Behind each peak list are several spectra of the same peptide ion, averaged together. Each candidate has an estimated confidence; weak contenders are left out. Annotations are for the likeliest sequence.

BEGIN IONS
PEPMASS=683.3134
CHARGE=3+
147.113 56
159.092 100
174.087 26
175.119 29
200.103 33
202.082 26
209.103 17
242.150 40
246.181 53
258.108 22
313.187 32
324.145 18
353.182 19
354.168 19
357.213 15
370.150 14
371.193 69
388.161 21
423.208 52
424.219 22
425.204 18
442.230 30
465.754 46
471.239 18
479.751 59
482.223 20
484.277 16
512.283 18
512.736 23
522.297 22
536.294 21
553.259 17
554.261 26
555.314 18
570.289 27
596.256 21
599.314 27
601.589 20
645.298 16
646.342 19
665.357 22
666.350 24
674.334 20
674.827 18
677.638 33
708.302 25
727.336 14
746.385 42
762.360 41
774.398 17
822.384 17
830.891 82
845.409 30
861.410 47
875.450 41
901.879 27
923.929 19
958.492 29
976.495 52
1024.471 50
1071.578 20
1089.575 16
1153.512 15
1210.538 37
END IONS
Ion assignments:
  147.113 y1
  159.092 immonium W
  174.087 a2
  202.082 b2
  209.103 internal HA
  246.181 y2
  324.145 internal WH
  357.213 y3-18
  370.150 b3-18
  388.161 b3
  512.283 y4
  512.736 b9(2+)
  554.261 y14(3+)
  596.256 b5
  599.314 y5
  645.298 y16(3+)
  677.638 prec-17(3+)
  746.385 y6
  762.360 y13(2+)
  830.891 y14(2+)
  861.410 y7
  901.879 b15(2+)
  923.929 y15(2+)
  1024.471 prec(2+)
  1153.512 y9
  1210.538 y10
Best hit: NSWHANKGEYDFSHEVK
Chance of being right: 99%
PTMs: none
Calculated mass: 2046.9184 Da
Intensity explained: 46%
Backbone bonds with an ion: 14 of 16
Residues the ladder does not order: N6-K7, H14-E15

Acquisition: Sample: Escherichia coli. The fragments were produced by HCD.